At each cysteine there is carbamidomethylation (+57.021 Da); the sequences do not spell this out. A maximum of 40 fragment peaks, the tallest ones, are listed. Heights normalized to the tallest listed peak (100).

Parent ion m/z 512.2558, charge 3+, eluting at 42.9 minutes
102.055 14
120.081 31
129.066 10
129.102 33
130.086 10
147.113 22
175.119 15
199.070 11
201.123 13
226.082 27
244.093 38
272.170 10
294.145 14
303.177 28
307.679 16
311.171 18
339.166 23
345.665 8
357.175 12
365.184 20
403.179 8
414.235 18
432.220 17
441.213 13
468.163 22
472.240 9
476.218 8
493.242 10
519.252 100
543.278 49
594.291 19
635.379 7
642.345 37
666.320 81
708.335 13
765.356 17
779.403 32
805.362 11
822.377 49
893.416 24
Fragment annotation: 543.278 = b5 | 822.377 = y8 | 642.345 = b6 | 129.102 = y1-H2O | 893.416 = y9 | 147.113 = y1 | 365.184 = y3 | 594.291 = y5 | 414.235 = KDAV internal | 765.356 = y7 | 201.123 = a2 | 708.335 = y6 | 357.175 = DAVA internal | 493.242 = y4 | 130.086 = y1-NH3 | 472.240 = b4 | 476.218 = y4-NH3 | 345.665 = y6-H2O++ | 403.179 = y8-NH3++
Candidate: DLKDAVAGGNTQSMK
Estimated confidence: very strong, 99%
Modifications: none; Molecular formula: C62H107N19O24S; Calculated mass: 1533.7457 Da; From protein: Uncharacterized protein (AXG93_1409s1230, A0A176WKT2); Position in protein: 641-655; Observed mass: 1533.746 Da; Order not shown by the fragments: D1-D4, S13-M14

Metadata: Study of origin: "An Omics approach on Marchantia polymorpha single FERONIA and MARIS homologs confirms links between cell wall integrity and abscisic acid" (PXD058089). Sampled organism(s): Marchantia polymorpha. Experimental condition: run type: fraction series; material: thallus with rhizoids; pooled conditions: Tak-1, Tak-2, Mpfer-1, Mpmri-1; extract: strong cation exchange fractionation; fraction: SCX fraction 6. The digestion used trypsin. Instrument and fragmentation method: Q Exactive Plus, HCD.